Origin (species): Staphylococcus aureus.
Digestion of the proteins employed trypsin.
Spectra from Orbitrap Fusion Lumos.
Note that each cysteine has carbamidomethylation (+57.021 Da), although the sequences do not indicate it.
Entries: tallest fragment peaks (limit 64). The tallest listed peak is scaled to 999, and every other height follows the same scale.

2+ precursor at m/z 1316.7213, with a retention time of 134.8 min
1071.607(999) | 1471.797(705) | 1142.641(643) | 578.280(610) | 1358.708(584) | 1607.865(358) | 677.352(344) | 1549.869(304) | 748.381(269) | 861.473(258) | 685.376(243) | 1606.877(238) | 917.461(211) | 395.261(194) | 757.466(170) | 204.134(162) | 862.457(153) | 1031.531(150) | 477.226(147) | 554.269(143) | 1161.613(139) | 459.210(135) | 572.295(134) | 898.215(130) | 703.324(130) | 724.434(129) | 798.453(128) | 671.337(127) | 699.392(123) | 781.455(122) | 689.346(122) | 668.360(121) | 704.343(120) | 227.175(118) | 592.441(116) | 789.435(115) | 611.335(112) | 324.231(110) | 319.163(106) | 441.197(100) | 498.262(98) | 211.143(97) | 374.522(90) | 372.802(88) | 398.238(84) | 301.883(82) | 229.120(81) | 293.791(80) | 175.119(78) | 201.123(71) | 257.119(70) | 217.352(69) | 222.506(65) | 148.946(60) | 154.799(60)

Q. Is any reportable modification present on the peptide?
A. Yes, specifically deamidation on N23.

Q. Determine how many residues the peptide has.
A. 25 residues in total.

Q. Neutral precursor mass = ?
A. It is 2631.428 Da, since (m/z − 1.00728) × 2 gives that value.

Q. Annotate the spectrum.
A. {"y2 +GK": 204.134, "y3 +N[Deamidated]": 319.163, "y5 +GT": 477.226, "y6 +T": 578.280, "y7 +V": 677.352, "y8 +A": 748.381, "y9 +I": 861.473, "y11 +PI": 1071.607, "y12 +A": 1142.641, "y14 +SE": 1358.708, "y15 +I": 1471.797, "b2 +IL": 227.175, "b6": 685.376, "b7 +L": 798.453, "y14-NH3++": 671.337, "int. LS": 201.123, "int. PI": 211.143, "int. EV": 229.120, "int. TEVE": 459.210}

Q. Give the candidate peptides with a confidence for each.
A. ILTEVELSYLISEAPIIAVTGTN[Deamidated]GK [firm]

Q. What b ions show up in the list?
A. b2, b6 and b7.

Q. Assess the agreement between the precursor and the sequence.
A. The calculated value is m/z 1316.7202, and the resulting error is +0.8 ppm.

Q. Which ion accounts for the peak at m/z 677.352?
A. The signal at m/z 677.352 is annotated y7: the last 7 residues (VTGTNGK), charge 1+.

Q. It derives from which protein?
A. UDP-N-acetylmuramoylalanine--D-glutamate ligase (murD, P0A091), residues 98 to 122; the same sequence is also encoded elsewhere (other genes: 2).